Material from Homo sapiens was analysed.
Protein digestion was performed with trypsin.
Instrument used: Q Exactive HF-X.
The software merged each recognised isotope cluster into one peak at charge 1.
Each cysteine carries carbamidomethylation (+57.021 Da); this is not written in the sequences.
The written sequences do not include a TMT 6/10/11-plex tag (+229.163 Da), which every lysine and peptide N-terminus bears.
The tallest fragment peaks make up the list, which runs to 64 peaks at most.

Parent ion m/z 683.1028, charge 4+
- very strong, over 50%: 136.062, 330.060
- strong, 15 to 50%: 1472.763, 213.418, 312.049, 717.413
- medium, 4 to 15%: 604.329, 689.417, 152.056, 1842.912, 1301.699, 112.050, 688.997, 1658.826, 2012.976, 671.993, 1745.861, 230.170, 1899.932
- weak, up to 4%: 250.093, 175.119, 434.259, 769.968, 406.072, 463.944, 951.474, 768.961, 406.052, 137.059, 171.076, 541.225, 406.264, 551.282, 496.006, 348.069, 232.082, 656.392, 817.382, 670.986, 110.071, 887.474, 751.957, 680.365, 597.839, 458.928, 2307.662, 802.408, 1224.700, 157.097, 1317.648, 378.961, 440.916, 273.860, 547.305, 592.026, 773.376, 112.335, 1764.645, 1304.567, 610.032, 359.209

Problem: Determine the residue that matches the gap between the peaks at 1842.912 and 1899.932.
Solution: Measured gap 57.020 versus residue mass 57.021: a match to glycine (G).

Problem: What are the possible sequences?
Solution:
  GFP[+15.9949]GLP[+15.9949]GPSGEP[+15.9949]GKQGPSGASGER - fairly high

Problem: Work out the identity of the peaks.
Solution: 175.119 y1; 230.170 intact tag; 406.264 a2; 434.259 b2; 541.225 int P[+15.9949]GPSGE; 547.305 b3; 551.282 int P[+15.9949]GLP[+15.9949]GP; 604.329 b4; 656.392 int P[+15.9949]GKQ; 680.365 y12²⁺; 689.417 a5; 717.413 b5; 817.382 y9; 887.474 b7; 1472.763 y13; 1658.826 y15; 1745.861 y16; 1842.912 y17; 1899.932 y18; 2012.976 y19

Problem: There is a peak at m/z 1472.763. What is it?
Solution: You are looking at y13 at m/z 1472.763, which corresponds to the last 13 residues (PGKQGPSGASGER), charge 1+.

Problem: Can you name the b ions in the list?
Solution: b2, b3, b4, b5 and b7.

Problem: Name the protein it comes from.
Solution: Collagen alpha-1(I) chain (COL1A1, P02452), residues 971 to 994.

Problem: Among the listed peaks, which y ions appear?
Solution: y1, y9, y12, y13, y15, y16, y17, y18 and y19.